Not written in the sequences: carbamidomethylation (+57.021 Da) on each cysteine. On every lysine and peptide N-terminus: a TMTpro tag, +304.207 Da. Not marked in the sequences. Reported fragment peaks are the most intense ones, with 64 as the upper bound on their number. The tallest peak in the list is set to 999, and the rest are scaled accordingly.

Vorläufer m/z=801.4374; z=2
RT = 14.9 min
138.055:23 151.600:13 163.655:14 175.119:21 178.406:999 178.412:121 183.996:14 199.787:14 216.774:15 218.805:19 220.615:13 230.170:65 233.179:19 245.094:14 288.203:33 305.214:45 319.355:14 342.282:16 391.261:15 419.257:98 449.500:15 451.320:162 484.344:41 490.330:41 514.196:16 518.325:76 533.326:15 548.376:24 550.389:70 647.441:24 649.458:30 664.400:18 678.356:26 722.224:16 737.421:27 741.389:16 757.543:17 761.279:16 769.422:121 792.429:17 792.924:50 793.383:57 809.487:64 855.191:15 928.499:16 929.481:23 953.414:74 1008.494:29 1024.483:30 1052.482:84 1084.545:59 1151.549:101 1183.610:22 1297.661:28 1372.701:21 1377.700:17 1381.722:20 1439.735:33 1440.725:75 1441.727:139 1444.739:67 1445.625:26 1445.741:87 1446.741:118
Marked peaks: [(451.320, "y1 +K"), (550.389, "y2 +V"), (649.458, "y3 +V"), (809.487, "y4 +C"), (1084.545, "y6 +CD"), (1183.610, "y7 +V"), (419.257, "b1 +N"), (518.325, "b2 +V"), (678.356, "b3 +C"), (793.383, "b4 +D"), (953.414, "b5 +C"), (1052.482, "b6 +V"), (1151.549, "b7 +V"), (391.261, "a1"), (490.330, "a2"), (1024.483, "a6"), (792.429, "p-H2O^2+"), (792.924, "p-NH3^2+"), (305.214, "intact tag")]
Shortlist:
* NVCDCVVK (0.99)
Modifications: only the fixed ones | Chemical formula: C55[13C]14H118N14[15N]4O20S2 | Precursor error: +2.5 ppm | Matched intensity: 31% | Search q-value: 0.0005 | Measured neutral mass: 1600.860 Da | Termini: one end was not made by the enzyme

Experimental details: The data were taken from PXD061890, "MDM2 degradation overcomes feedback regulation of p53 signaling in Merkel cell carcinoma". The sample was obtained from Homo sapiens. Digestion protease: trypsin. Measured on Orbitrap Fusion Lumos (HCD).